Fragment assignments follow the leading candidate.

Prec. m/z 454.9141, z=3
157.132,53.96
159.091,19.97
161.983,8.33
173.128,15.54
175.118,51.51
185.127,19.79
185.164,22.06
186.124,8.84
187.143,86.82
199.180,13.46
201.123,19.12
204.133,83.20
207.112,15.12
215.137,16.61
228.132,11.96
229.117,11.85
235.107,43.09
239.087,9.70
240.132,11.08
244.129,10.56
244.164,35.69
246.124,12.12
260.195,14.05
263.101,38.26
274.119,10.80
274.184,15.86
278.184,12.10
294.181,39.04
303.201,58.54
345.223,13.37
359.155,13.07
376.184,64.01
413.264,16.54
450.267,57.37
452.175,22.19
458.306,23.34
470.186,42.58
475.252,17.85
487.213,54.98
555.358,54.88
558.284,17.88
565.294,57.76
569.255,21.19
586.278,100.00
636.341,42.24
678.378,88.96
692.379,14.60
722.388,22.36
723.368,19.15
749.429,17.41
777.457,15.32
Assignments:
204.13  y2 +GK
303.20  y3 +V
450.27  y4 +F
565.29  y5 +D
678.38  y6 +L
777.46  y7 +V
244.13  b2 +KD
359.16  b3 +D
487.21  b4 +Q
586.28  b5 +V
186.12  y2-H2O
470.19  b4-NH3
235.11  b4-H2O^2
569.26  b5-NH3
558.28  a5
201.12  internal LD-CO
228.13  internal QV
229.12  internal LD
263.10  internal DF
376.18  internal LDF
475.25  internal VLDF
Best hit: KDDQVVLDFVGK
Match probability: 99%
Elemental formula: C61H99N15O20; Backbone bonds with an ion: 9 of 11; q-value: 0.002; Precursor neutral mass: 1361.720 Da

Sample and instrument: Digestion of the proteins employed trypsin. The peptides were measured on Q Exactive.